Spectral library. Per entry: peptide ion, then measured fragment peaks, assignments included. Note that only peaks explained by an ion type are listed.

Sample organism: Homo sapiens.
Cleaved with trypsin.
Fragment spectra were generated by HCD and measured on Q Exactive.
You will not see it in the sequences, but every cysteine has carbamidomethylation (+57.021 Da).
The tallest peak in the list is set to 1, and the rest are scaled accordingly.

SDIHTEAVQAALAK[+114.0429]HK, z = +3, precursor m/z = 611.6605
peak 101.072 / 0.81 Q immonium
peak 110.072 / 1.00 H immonium
peak 129.103 / 0.49 y1-H2O
peak 130.087 / 0.30 y1-NH3
peak 147.113 / 0.36 y1
peak 266.161 / 0.33 y2-H2O
peak 284.172 / 0.51 y2
peak 302.134 / 0.14 int TEA
peak 355.719 / 0.25 y5 2+
peak 391.237 / 0.21 y6 2+
peak 427.264 / 0.18 int LAK[+114.0429]
peak 453.211 / 0.31 b4
peak 482.274 / 0.21 y8-NH3 2+
peak 491.236 / 0.24 b9 2+
peak 526.310 / 0.41 y3
peak 526.754 / 0.13 b10 2+
peak 527.257 / 0.13 b10 2+ M+1
peak 597.349 / 0.77 y4
peak 665.289 / 0.13 b6-H2O
peak 683.299 / 0.21 b6
peak 710.433 / 0.61 y5
peak 736.328 / 0.25 b7-H2O
peak 754.339 / 0.86 b7
peak 781.472 / 0.44 y6
peak 852.508 / 0.63 y7
peak 853.406 / 0.57 b8
peak 981.464 / 0.21 b9
Conf.: near certain, 99%

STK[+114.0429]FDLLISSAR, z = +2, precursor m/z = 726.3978
peak 120.081 / 0.61 F immonium
peak 161.092 / 0.10 a2
peak 175.119 / 0.28 y1
peak 189.087 / 0.08 b2
peak 201.124 / 0.09 int IS
peak 333.190 / 0.16 y3
peak 362.220 / 0.08 int K[+114.0429]F-CO
peak 376.188 / 0.05 int FDL
peak 390.214 / 0.12 int K[+114.0429]F
peak 413.216 / 0.27 b3-H2O
peak 420.221 / 0.64 y4
peak 431.226 / 0.35 b3
peak 505.242 / 0.08 int K[+114.0429]FD
peak 533.307 / 0.46 y5
peak 632.358 / 0.11 y10 2+
peak 646.390 / 0.50 y6
peak 759.475 / 0.42 y7
peak 874.502 / 0.71 y8
peak 1021.571 / 1.00 y9
peak 1263.703 / 0.07 y10
Conf.: near certain, 99%